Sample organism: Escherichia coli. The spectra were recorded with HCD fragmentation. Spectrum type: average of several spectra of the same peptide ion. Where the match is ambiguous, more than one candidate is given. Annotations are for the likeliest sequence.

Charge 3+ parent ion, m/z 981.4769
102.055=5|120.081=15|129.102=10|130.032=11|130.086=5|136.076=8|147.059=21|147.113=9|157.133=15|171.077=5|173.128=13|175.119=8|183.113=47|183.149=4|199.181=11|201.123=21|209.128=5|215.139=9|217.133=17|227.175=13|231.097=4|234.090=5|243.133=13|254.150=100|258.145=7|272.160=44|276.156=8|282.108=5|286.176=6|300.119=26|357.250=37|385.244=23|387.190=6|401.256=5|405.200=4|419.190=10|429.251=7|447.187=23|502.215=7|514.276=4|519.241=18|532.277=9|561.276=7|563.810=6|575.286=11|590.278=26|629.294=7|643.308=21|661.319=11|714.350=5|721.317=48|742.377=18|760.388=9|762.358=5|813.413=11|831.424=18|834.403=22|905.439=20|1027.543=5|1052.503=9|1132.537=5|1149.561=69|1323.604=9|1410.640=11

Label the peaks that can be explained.
147.113 (y1 +K); 276.156 (y2 +E); 405.200 (y3 +E); 519.241 (y4 +N); 590.278 (y5 +A); 721.317 (y6 +M); 834.403 (y7 +I); 905.439 (y8 +A); 1052.503 (y9 +F); 1149.561 (y10 +P); 575.286 (y10^2+); 1323.604 (y11 +C[Propionamide]); 1410.640 (y12 +S); 201.123 (b2 +VT); 272.160 (b3 +A); 385.244 (b4 +I); 831.424 (b8); 129.102 (y1-H2O); 130.086 (y1-NH3); 258.145 (y2-H2O); 387.190 (y3-H2O); 502.215 (y4-NH3); 1132.537 (y10-NH3); 183.113 (b2-H2O); 254.150 (b3-H2O); 813.413 (b8-H2O); 1027.543 (b10-H2O); 173.128 (a2); 357.250 (a4); 215.139 (int IT); 231.097 (int TE); 282.108 (int PSD-H2O); 286.176 (int TAI); 300.119 (int PSD); 429.251 (int PFAI); 447.187 (int PSDF); 661.319 (int PSDFIT); 102.055 (immonium E); 120.081 (immonium F)

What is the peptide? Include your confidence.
{"VTAIPSDFITVASTESC[Propionamide]PFAIMANEEK": "firm"}

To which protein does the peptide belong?
GMP synthase [glutamine-hydrolyzing] (guaA, P04079), residues 147 to 173.

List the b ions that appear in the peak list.
b2, b3, b4 and b8.

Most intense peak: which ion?
You are looking at b3-H2O at m/z 254.150, which corresponds to the first 3 residues (VTA), charge 1+ after loss of water.

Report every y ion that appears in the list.
y1, y2, y3, y4, y5, y6, y7, y8, y9, y10, y11 and y12.